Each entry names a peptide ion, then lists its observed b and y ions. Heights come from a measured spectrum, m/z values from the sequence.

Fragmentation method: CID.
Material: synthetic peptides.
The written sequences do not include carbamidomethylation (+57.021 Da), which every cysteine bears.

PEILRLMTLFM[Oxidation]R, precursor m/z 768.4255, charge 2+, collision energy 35
655.3778 <100> [y10++]
1067.6282 <28> [b9]
927.4791 <27> [y7]
609.3719 <25> [b5]
722.4559 <22> [b6]
853.4964 <21> [b7]
683.3545 <21> [y5]
719.8991 <18> [y11++]
1214.6965 <17> [b10]
814.3950 <14> [y6]
1361.7319 <10> [b11]
340.1867 <9> [b3]
469.2228 <8> [y3]
681.3696 <8> [b11++]
954.5441 <8> [b8]
582.3068 <6> [y4]
607.8519 <6> [b10++]
227.1026 <6> [b2]
427.2519 <5> [b7++]
542.2937 <5> [y8++]
598.8358 <5> [y9++]
322.1544 <4> [y2]
534.3177 <4> [b9++]
453.2708 <3> [b4]
464.2432 <2> [y7++]
1083.5802 <2> [y8]
1196.6642 <2> [y9]
1309.7483 <1> [y10]

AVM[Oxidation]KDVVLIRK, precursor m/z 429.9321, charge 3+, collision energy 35
529.3820 <100> [y4]
559.3417 <94> [y9++]
416.2980 <53> [y3]
364.2631 <45> [y6++]
660.3385 <35> [b6]
265.1947 <26> [y4++]
561.2701 <22> [b5]
759.4069 <19> [b7]
571.3417 <18> [b10++]
314.7289 <16> [y5++]
485.8240 <14> [y8++]
171.1128 <13> [b2]
628.4504 <12> [y5]
380.2071 <11> [b7++]
330.6729 <9> [b6++]
303.2139 <8> [y2]
608.8759 <4> [y10++]
318.1482 <4> [b3]
421.7766 <3> [y7++]
208.6526 <2> [y3++]
147.1128 <2> [y1]
446.2432 <2> [b4]
727.5189 <2> [y6]
872.4910 <2> [b8]
281.1387 <2> [b5++]
842.5458 <1> [y7]
436.7491 <1> [b8++]
985.5751 <1> [b9]
970.6407 <1> [y8]

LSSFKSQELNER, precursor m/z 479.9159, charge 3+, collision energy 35
619.3122 <100> [y10++]
662.8282 <23> [y11++]
201.1234 <7> [b2]
575.7962 <5> [y9++]
418.2045 <4> [y3]
502.2620 <3> [y8++]
531.2885 <2> [y4]
660.3311 <1> [y5]
454.2296 <1> [b8++]
510.7717 <1> [b9++]
266.1479 <1> [y4++]
875.4218 <1> [y7]
304.1616 <1> [y2]
389.7083 <1> [b7++]
438.2145 <1> [y7++]
175.1190 <1> [y1]
907.4520 <1> [b8]
632.3144 <1> [b11++]
563.3188 <1> [b5]
567.7931 <1> [b10++]
394.6985 <1> [y6++]
435.2238 <1> [b4]
650.3508 <1> [b6]
330.6692 <1> [y5++]
788.3897 <1> [y6]
778.4094 <1> [b7]
288.1554 <1> [b3]
209.6059 <1> [y3++]
1020.5360 <1> [b9]

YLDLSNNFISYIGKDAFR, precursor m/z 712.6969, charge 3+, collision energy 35
816.4125 <100> [y14++]
872.9545 <47> [y15++]
772.8964 <26> [y13++]
392.1816 <19> [b3]
277.1547 <12> [b2]
393.2245 <6> [y3]
658.8535 <5> [y11++]
505.2657 <5> [b4]
528.7773 <3> [y9++]
693.3679 <3> [y6]
585.3193 <3> [y10++]
592.2977 <3> [b5]
1056.5472 <2> [y9]
806.4519 <1> [y7]
508.2514 <1> [y4]
969.5153 <1> [y8]
485.2613 <1> [y8++]
347.1876 <1> [y6++]
967.4520 <1> [b8]
403.7296 <1> [y7++]
820.3835 <1> [b7]
1169.6313 <1> [y10]
814.9196 <1> [b14++]
907.9516 <1> [b16++]
1167.5681 <1> [b10]
715.8750 <1> [y12++]
981.4858 <1> [b17++]
706.3406 <1> [b6]
1080.5360 <1> [b9]
322.1874 <1> [y2]
1316.6997 <1> [y11]
1443.7155 <1> [b12]
1330.6313 <1> [b11]
1500.7369 <1> [b13]
1430.7427 <1> [y12]

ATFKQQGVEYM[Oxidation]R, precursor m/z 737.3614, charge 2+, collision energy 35
1026.4673 <100> [y8]
770.3502 <65> [y6]
898.4088 <61> [y7]
651.3190 <49> [y10++]
614.2603 <43> [y4]
577.7848 <37> [y9++]
576.3140 <30> [b5]
485.2177 <29> [y3]
704.3726 <29> [b6]
989.5051 <19> [b9]
860.4625 <17> [b8]
448.2554 <14> [b4]
713.3287 <10> [y5]
1154.5623 <8> [y9]
701.8428 <6> [y11++]
1152.5684 <5> [b10]
1299.6038 <5> [b11]
322.1544 <4> [y2]
761.3940 <4> [b7]
1301.6307 <3> [y10]
320.1605 <3> [b3]
513.7373 <2> [y8++]
650.3055 <1> [b11++]
352.6899 <1> [b6++]
381.2007 <1> [b7++]

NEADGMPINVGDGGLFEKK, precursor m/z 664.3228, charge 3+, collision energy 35
874.4378 <100> [y17++]
838.9193 <46> [y16++]
781.4058 <25> [y15++]
687.3748 <16> [y13++]
244.0928 <7> [b2]
618.2188 <5> [b6]
315.1299 <4> [b3]
752.8951 <3> [y14++]
778.4457 <3> [y7]
430.1569 <3> [b4]
938.9591 <2> [y18++]
715.2715 <2> [b7]
551.3188 <2> [y4]
582.3064 <1> [y11++]
447.2400 <1> [y8++]
638.8484 <1> [y12++]
525.2849 <1> [y10++]
389.7265 <1> [y7++]
922.9278 <1> [b18++]
950.4942 <1> [y9]
721.4243 <1> [y6]
893.4727 <1> [y8]
487.1783 <1> [b5]
828.3557 <1> [b8]
275.2078 <1> [y2]
276.1630 <1> [y4++]
404.2504 <1> [y3]
361.2158 <1> [y6++]
942.3986 <1> [b9]
1041.4669 <1> [b10]
1098.4884 <1> [b11]
1163.6055 <1> [y11]
1213.5154 <1> [b12]
1049.5626 <1> [y10]
1327.5583 <1> [b14]
1440.6423 <1> [b15]
664.4028 <1> [y5]
1373.7423 <1> [y13]
1270.5369 <1> [b13]

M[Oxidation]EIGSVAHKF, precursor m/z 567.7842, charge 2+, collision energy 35
745.3992 <100> [y7]
390.1693 <70> [b3]
485.2448 <63> [b9++]
858.4832 <59> [y8]
277.0853 <42> [b2]
841.3873 <28> [b8]
294.1812 <27> [y2]
494.2665 <27> [y9++]
502.2773 <25> [y4]
431.2401 <22> [y3]
688.3777 <12> [y6]
429.7452 <12> [y8++]
601.3456 <8> [y5]
421.1973 <7> [b8++]
704.3284 <5> [b7]
447.1908 <5> [b4]
633.2913 <4> [b6]
987.5258 <4> [y9]
534.2228 <4> [b5]
969.4822 <3> [b9]
373.2032 <2> [y7++]
344.6925 <2> [y6++]
166.0863 <1> [y1]
301.1765 <1> [y5++]